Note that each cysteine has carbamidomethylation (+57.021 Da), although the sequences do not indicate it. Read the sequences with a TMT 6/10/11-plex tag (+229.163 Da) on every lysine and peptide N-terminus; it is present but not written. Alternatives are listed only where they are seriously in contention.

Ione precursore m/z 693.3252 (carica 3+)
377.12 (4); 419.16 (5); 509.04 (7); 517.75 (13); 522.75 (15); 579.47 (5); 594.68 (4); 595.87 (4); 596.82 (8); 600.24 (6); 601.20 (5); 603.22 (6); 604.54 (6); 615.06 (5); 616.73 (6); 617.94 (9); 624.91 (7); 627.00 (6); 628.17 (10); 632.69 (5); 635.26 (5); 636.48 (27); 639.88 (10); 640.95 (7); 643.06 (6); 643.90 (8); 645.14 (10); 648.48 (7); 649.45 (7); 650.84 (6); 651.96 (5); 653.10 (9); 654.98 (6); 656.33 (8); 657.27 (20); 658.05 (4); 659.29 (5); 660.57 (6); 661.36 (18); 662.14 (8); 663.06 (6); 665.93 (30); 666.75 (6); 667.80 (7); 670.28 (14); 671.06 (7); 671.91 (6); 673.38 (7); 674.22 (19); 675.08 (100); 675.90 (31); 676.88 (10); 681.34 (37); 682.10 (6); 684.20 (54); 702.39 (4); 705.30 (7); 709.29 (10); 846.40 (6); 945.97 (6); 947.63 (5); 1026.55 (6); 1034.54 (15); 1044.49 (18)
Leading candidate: M(+15.99)QAESQNPTNAELEDR (prob. 90%)
Chemical formula: C80[13C]4H137N24[15N]O34S
Monoisotopic mass: 2076.9585 Da
Precursor mass error: -2.3 ppm
Matched intensity: 17%
Protein: Tankyrase 1 binding protein 1 (Tnks1bp1, D3ZF26)
Position in protein: 1051-1066
Labelled peaks: b1+ at 377.12; y3+ at 419.16; y9++ at 522.75; y11++ at 643.90; y5+ at 661.36; b10++ at 674.22; b4+ at 705.30; b11++ at 709.29; y7+ at 846.40; b7+ at 1034.54; y9+ at 1044.49

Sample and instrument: The sample comes from Rattus norvegicus. Rats were fed a choline-deficient L-amino acid-defined (CDAA) diet with cholesterol to induce NASH or a choline-supplemented (CSAA) control diet, and liver and plasma were profiled by TMT proteomics at 12 weeks to find fibrosis-predictive plasma biomarkers. Healthy and diseased animals were distributed equally across TMT plexes, and the results were integrated with liver RNA-Seq and histology. Proteolytic enzyme: trypsin. Instrument: Orbitrap Fusion Lumos (fragmentation by CID). Fragment tolerance: 0.5 m/z.